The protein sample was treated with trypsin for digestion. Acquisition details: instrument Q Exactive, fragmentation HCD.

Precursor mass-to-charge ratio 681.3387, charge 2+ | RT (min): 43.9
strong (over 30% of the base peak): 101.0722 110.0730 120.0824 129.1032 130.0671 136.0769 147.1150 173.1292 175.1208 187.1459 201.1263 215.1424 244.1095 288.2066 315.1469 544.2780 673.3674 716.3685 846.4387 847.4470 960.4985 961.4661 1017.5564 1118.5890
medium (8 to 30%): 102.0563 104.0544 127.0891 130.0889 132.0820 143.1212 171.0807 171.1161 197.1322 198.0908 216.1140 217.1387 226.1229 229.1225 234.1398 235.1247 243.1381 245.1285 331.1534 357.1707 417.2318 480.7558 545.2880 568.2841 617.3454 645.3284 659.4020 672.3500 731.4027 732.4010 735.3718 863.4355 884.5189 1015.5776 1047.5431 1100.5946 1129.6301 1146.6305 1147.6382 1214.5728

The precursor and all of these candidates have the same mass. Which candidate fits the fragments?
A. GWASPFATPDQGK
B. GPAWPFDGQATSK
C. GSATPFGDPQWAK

A: GWASPFATPDQGK.

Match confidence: confident, 99%
Assignments: 101.07 Q immonium, 120.08 F immonium, 129.10 y1-H2O, 130.09 y1-NH3, 147.12 y1, 216.11 a2, 244.11 b2, 315.15 b3, 480.76 y9(2+), 544.28 y5, 645.33 y6, 716.37 y7, 863.44 y8, 960.50 y9, 1047.54 y10